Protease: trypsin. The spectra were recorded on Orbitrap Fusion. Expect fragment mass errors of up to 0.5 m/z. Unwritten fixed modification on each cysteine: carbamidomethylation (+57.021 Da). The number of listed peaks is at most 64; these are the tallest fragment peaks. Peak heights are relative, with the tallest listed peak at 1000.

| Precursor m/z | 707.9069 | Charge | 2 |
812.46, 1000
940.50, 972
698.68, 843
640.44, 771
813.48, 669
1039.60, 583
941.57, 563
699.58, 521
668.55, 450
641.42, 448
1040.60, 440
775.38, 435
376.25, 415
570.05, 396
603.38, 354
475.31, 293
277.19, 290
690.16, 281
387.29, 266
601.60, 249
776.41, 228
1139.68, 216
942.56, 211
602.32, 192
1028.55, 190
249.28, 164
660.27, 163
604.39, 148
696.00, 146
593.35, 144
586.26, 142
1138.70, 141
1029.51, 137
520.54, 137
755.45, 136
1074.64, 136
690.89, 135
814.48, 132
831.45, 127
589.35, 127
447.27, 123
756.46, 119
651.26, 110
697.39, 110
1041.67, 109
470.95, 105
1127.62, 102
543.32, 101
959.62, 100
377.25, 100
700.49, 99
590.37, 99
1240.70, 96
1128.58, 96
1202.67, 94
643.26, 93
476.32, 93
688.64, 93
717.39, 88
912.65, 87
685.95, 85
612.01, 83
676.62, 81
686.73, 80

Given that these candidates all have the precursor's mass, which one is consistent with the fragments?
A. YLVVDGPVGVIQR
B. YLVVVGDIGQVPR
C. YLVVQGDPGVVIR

Final answer: C, YLVVQGDPGVVIR. Ion matches (b and y): 11 for A, 10 for B and 20 for C.

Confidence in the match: 0.99
Peak identities: y3 at 387.29 | y5 at 543.32 | y6 at 640.44 | y7 at 755.45 | y8 at 812.46 | y9 at 940.50 | y9(2+) at 470.95 | y10 at 1039.60 | y10(2+) at 520.54 | y11 at 1138.70 | y11(2+) at 570.05 | b2 at 277.19 | b3 at 376.25 | b4 at 475.31 | b5 at 603.38 | b6 at 660.27 | b7 at 775.38 | b10 at 1028.55 | b11 at 1127.62 | b12 at 1240.70 | b5-NH3 at 586.26 | b6-NH3 at 643.26 | a4 at 447.27 | prec-H2O(2+) at 698.68 | b3 iso1 at 377.25 | b4 iso1 at 476.32 | b5 iso1 at 604.39 | b7 iso1 at 776.41 | y8 iso1 at 813.48 | y9 iso1 at 941.57 | b10 iso1 at 1029.51 | y10 iso1 at 1040.60